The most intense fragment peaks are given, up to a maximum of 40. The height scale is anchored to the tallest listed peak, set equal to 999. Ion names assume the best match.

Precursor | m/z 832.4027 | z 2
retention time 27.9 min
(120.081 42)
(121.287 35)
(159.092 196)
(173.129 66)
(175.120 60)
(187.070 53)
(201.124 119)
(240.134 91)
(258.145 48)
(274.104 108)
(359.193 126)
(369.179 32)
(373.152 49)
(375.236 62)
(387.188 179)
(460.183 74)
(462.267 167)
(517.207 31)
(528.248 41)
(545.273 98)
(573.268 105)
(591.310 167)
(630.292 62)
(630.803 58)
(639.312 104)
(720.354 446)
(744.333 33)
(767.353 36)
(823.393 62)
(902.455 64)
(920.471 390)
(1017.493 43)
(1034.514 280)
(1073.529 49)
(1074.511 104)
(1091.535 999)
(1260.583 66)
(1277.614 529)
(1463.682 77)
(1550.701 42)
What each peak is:
m/z 175.120: y1
m/z 375.236: y3
m/z 462.267: y4
m/z 591.310: y5
m/z 720.354: y6
m/z 920.471: y8
m/z 1034.514: y9
m/z 1091.535: y10
m/z 1277.614: y11
m/z 639.312: y11++
m/z 1463.682: y13
m/z 1550.701: y14
m/z 201.124: b2
m/z 258.145: b3
m/z 387.188: b4
m/z 573.268: b5
m/z 630.292: b6
m/z 744.333: b7
m/z 902.455: y8-H2O
m/z 1017.493: y9-NH3
m/z 1073.529: y10-H2O
m/z 1074.511: y10-NH3
m/z 1260.583: y11-NH3
m/z 630.803: y11-NH3++
m/z 767.353: y14-NH3++
m/z 240.134: b3-H2O
m/z 369.179: b4-H2O
m/z 173.129: a2
m/z 359.193: a4
m/z 545.273: a5
m/z 823.393: prec-H2O++
m/z 187.070: int. GE
m/z 274.104: int. SGE
m/z 373.152: int. GEW
m/z 460.183: int. SGEW
m/z 159.092: immonium W
Best match: LSGEWGNSIEESSLR, 0.99
PTMs: none
Formula: C70H110N20O27
Bond coverage: 12 of 14
Source protein: Anaerobic Ribonucleoside-triphosphate reductase (nrdD, Q6M0P2)
Position in protein: 456-470
Species: Methanococcus maripaludis
Observed mass: 1662.791 Da

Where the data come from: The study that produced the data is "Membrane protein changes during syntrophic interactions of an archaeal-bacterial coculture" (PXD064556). Species in the dataset: Nitratidesulfovibrio vulgaris str. Hildenborough and Methanococcus maripaludis S2. Conditions of this sample: treatment: monoculture; material: whole cells; medium: CCMA medium, anaerobic, 37 °C; time: stationary phase. The peptides result from digestion with trypsin. Acquisition details: instrument Orbitrap Exploris 480, fragmentation HCD.